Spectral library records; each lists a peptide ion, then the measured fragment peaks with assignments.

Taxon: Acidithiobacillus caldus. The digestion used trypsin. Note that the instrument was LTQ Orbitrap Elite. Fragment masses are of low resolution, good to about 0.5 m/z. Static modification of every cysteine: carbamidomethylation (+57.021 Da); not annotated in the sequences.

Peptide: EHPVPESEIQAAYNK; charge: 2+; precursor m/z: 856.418
[249.11,6] b2-H2O
[267.10,5] b2
[346.14,3] b3-H2O
[417.27,9]
[424.28,3] y3
[435.33,2]
[445.27,20] b4-H2O
[446.25,5]
[463.24,10] b4
[495.30,1] y4
[566.33,5] y5
[625.37,7] y11²⁺
[625.88,5]
[694.42,2] y6
[723.43,15] y13²⁺
[723.90,15]
[792.40,2]
[807.48,2]
[826.06,1]
[839.47,6]
[847.13,1]
[847.49,100] p-H2O²⁺
[847.96,60]
[848.46,1]
[1023.56,4] y9
[1128.56,2] b10-H2O
[1199.56,1] b11-H2O
[1217.58,1] b11
[1232.73,1]
[1249.69,81] y11
[1250.67,37] y11+i
[1251.04,2]
[1270.63,3] b12-H2O
[1271.70,2]
[1288.72,2] b12
[1348.76,3] y12
[1349.72,3] y12+i
[1433.72,2] b13-H2O
[1445.76,39] y13
[1446.76,19] y13+i
[1451.70,2] b13
[1548.74,1] b14-NH3
Reliability: 0.99

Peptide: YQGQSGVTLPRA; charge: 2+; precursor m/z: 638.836
[226.09,4]
[244.09,5]
[254.10,3]
[272.12,4]
[275.10,5] b2-NH3
[292.12,32] b2
[293.08,3]
[301.15,8]
[310.15,4]
[343.19,89] y3
[344.19,13]
[345.26,4]
[349.12,4] b3
[366.17,5]
[384.12,5]
[441.20,13]
[449.29,3] a4
[456.30,22] y4
[457.28,6] y4+i
[460.10,5] b4-NH3
[477.22,10] b4
[478.22,4] b4+i
[520.28,7]
[529.29,13]
[538.79,12]
[547.77,10]
[557.36,48] y5
[558.38,13] y5+i
[596.31,17]
[621.35,25] b6
[621.84,9]
[622.34,25]
[629.88,31] p-H2O²⁺
[630.34,30]
[630.81,15]
[670.36,9]
[694.40,5]
[702.34,8] b7-H2O
[703.35,8] b7-NH3
[713.48,25] y7
[714.44,8] y7+i
[720.39,15] b7
[721.40,5] b7+i
[757.39,6]
[800.52,31] y8
[801.55,11] y8+i
[802.56,4]
[803.40,7] b8-H2O
[821.43,7] b8
[822.39,7]
[823.51,4]
[838.50,43]
[895.53,29]
[916.51,16] b9-H2O
[917.49,11]
[918.42,6]
[928.55,6] y9
[934.51,37] b9
[935.50,21] b9+i
[966.58,26]
[985.57,100] y10
[986.59,49] y10+i
[987.55,12]
[1094.65,3]
Reliability: 0.99

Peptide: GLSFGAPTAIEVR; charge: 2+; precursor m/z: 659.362
[240.10,1]
[255.10,2]
[272.15,2]
[274.19,2] y2
[342.24,2]
[359.30,3]
[363.26,2]
[385.18,3]
[387.26,5] b4-H2O
[402.24,5]
[403.32,6] y3
[405.25,2] b4
[417.79,2]
[434.26,3] a5
[462.30,2] b5
[470.34,3]
[474.36,4]
[505.34,5] a6
[515.35,22] b6-H2O
[516.40,4]
[530.87,6] y10²⁺
[533.35,17] b6
[545.34,14]
[546.30,4]
[574.37,19] y11²⁺
[583.38,3]
[587.39,3] y5
[637.45,5]
[641.42,10]
[641.96,9]
[642.39,7]
[649.93,14]
[650.43,20] p-H2O²⁺
[650.91,7]
[673.49,8]
[702.94,6]
[703.39,3]
[704.03,1]
[752.49,5]
[752.98,4]
[772.55,13]
[773.57,6]
[785.58,100] y7
[802.49,5] b9
[809.48,6]
[810.48,6]
[836.51,4]
[837.51,3]
[856.60,9] y8
[887.60,4] a10
[888.58,3]
[901.55,4]
[902.03,5]
[913.62,27] y9
[915.60,5] b10
[988.65,2]
[989.55,1]
[1029.55,1]
[1044.70,2] b11
[1045.64,12]
[1046.65,7]
[1060.69,3] y10
[1143.62,2] b12
[1147.72,2] y11
Reliability: 0.99

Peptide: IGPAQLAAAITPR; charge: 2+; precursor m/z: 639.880
[272.16,5] y2
[276.14,6]
[297.13,2]
[300.13,3]
[325.11,2]
[339.20,2] b4
[373.21,16] y3
[393.19,6]
[399.29,2]
[401.21,2]
[474.25,11]
[480.28,9]
[481.30,5]
[486.31,8] y4
[498.30,6]
[538.82,72]
[539.30,100] y5-H2O
[539.80,11]
[554.82,17] y11²⁺
[557.36,8] y5
[611.37,15] y6-NH3
[617.37,15]
[617.87,19]
[621.29,16]
[629.87,17]
[630.34,35]
[630.82,18] p-H2O²⁺
[666.35,16]
[680.39,4]
[694.37,4]
[699.43,20] y7
[722.44,6] b8
[771.43,11]
[772.44,14]
[779.44,16]
[780.44,12]
[793.47,6] b9
[807.44,6]
[812.48,12] y8
[836.41,4]
[853.40,4]
[854.47,3]
[878.48,6]
[880.39,6]
[885.46,3]
[887.46,2]
[892.43,2]
[906.54,11] b10
[940.56,5] y9
[947.42,2]
[979.44,9]
[989.54,5] b11-H2O
[992.51,5]
[993.55,3]
[1001.52,7]
[1002.48,3]
[1007.55,4] b11
[1045.53,6]
[1046.57,2]
[1076.57,5]
[1077.59,5]
[1080.64,2]
[1103.56,2]
[1137.62,4]
Reliability: 0.99